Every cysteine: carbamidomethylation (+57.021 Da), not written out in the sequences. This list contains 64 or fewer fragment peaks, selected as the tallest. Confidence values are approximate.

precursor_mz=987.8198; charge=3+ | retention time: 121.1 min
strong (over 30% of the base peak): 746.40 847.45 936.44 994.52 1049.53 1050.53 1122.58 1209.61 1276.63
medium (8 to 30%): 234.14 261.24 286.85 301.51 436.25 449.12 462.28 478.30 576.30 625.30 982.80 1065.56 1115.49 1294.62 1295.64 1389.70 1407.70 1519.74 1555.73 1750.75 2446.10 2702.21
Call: VLDLDHNEISGTIEDTSGAFTGLDNLSK
Match confidence: 90%
Modifications: none; Elemental formula: C126H201N33O49; Calculated mass: 2960.4251 Da; Matched intensity: 72%; Source protein: Leucine-rich repeats and immunoglobulin-like domains protein 1 (Lrig1, P70193); Species: Mus musculus; Neutral mass: 2960.438 Da; Stretches of unproven order: V1-E8, S10-T12, E14-T16, G22-L23, D24-L26, S27-K28
Assigned peaks: 234.14 y2, 576.30 y5, 746.40 y7, 847.45 y8, 936.44 b8, 994.52 y9, 1049.53 b9, 1050.53 b9 isotope, 1065.56 y10, 1122.58 y11, 1209.61 y12, 1276.63 b12-H2O, 1294.62 b12, 1389.70 b13-H2O, 1407.70 b13, 1519.74 b14-NH3

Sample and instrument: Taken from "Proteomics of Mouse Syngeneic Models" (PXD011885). Origin (species): Mus musculus. Conditions of this sample: strain: LLCsr; tumor type: lung cancer; extract: membrane-enriched fraction. Enzyme: trypsin. The instrument in this experiment was Q Exactive; ions were fragmented by HCD.